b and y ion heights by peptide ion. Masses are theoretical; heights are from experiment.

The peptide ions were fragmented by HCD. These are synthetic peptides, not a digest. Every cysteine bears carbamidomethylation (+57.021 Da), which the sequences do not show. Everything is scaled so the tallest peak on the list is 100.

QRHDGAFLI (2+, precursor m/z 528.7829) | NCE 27
<pre>
132.10/8 [y1]
245.19/21 [y2]
285.17/2 [b2]
297.64/3 [b5^2+]
333.16/28 [b6^2+]
392.25/2 [y3]
406.69/100 [b7^2+]
422.23/2 [b3]
463.24/47 [b8^2+]
537.25/6 [b4]
594.27/2 [b5]
665.31/31 [b6]
772.40/2 [y7]
812.38/65 [b7]
925.46/17 [b8]
</pre>

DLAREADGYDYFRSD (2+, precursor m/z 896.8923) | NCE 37
<pre>
134.04/3 [y1]
221.08/9 [y2]
229.12/44 [b2]
300.16/10 [b3]
377.18/10 [y3]
456.26/15 [b4]
496.23/2 [b9^2+]
524.25/8 [y4]
553.74/3 [b10^2+]
585.30/7 [b5]
656.34/29 [b6]
687.31/100 [y5]
747.32/4 [y12^2+]
771.36/90 [b7]
782.84/5 [y13^2+]
786.86/16 [b13^2+]
802.34/13 [y6]
828.38/12 [b8]
830.37/7 [b14^2+]
839.38/71 [y14^2+]
965.40/5 [y7]
991.45/27 [b9]
1022.42/81 [y8]
1106.47/93 [b10]
1137.45/14 [y9]
1208.49/19 [y10]
1269.54/14 [b11]
1337.53/16 [y11]
1416.61/4 [b12]
</pre>

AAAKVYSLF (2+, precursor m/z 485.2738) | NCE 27
<pre>
143.08/12 [b2]
166.09/100 [y1]
214.12/1 [b3]
279.17/10 [y2]
342.21/3 [b4]
346.19/2 [b7^2+]
366.20/1 [y3]
441.28/7 [b5]
529.27/1 [y4]
604.35/10 [b6]
628.33/1 [y5]
691.38/46 [b7]
756.43/3 [y6]
804.46/42 [b8]
827.47/20 [y7]
898.50/3 [y8]
</pre>

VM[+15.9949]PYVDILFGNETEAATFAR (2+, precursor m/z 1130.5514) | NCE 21
<pre>
175.12/11 [y1]
246.16/8 [y2]
247.11/24 [b2]
393.22/12 [y3]
494.27/14 [y4]
507.23/11 [b4]
565.31/8 [y5]
606.30/23 [b5]
636.35/17 [y6]
834.41/31 [b7]
947.49/42 [b8]
1007.50/100 [y18^2+]
1094.56/30 [b9]
1109.52/24 [y10]
1166.54/67 [y11]
1313.61/55 [y12]
1426.70/29 [y13]
</pre>

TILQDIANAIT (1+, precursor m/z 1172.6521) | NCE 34
<pre>
215.14/51 [b2]
328.22/26 [b3]
571.31/59 [b5]
940.51/27 [b9]
1053.59/49 [b10]
1071.60/100 [y10]
</pre>

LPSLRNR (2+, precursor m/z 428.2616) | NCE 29
<pre>
175.12/13 [y1]
211.14/6 [b2]
279.68/3 [y4^2+]
289.16/4 [y2]
298.18/2 [b3]
323.19/7 [y5^2+]
371.72/100 [y6^2+]
558.35/1 [y4]
567.36/3 [b5]
645.38/11 [y5]
742.43/9 [y6]
</pre>

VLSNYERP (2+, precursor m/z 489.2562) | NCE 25
<pre>
116.07/3 [y1]
213.16/24 [b2]
272.17/4 [y2]
300.19/3 [b3]
383.18/1 [y6^2+]
401.21/7 [y3]
439.72/5 [y7^2+]
564.28/9 [y4]
678.32/11 [y5]
765.35/100 [y6]
862.44/3 [b7]
878.44/10 [y7]
</pre>

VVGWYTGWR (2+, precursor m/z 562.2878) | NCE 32
<pre>
175.12/3 [y1]
199.14/15 [b2]
256.17/5 [b3]
361.20/1 [y2]
418.22/4 [y3]
434.71/1 [y6^2+]
442.24/1 [b4]
512.75/1 [y8^2+]
519.27/11 [y4]
682.33/32 [y5]
868.41/9 [y6]
925.43/100 [y7]
1024.50/10 [y8]
</pre>

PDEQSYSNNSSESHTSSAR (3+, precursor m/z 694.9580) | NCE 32
<pre>
175.12/14 [y1]
213.09/100 [b2]
329.67/21 [y6^2+]
333.19/16 [y3]
342.13/68 [b3]
373.18/18 [y7^2+]
420.22/30 [y4]
470.19/57 [b4]
481.22/19 [y9^2+]
521.27/80 [y5]
524.74/20 [y10^2+]
557.22/32 [b5]
581.76/25 [y11^2+]
638.78/28 [y12^2+]
658.33/38 [y6]
682.30/68 [y13^2+]
745.36/58 [y7]
763.83/54 [y14^2+]
807.34/73 [y15^2+]
871.37/21 [y16^2+]
874.40/35 [y8]
935.89/18 [y17^2+]
961.43/57 [y9]
993.41/32 [y18^2+]
1048.47/36 [y10]
1162.51/16 [y11]
1276.55/19 [y12]
1363.58/17 [y13]
</pre>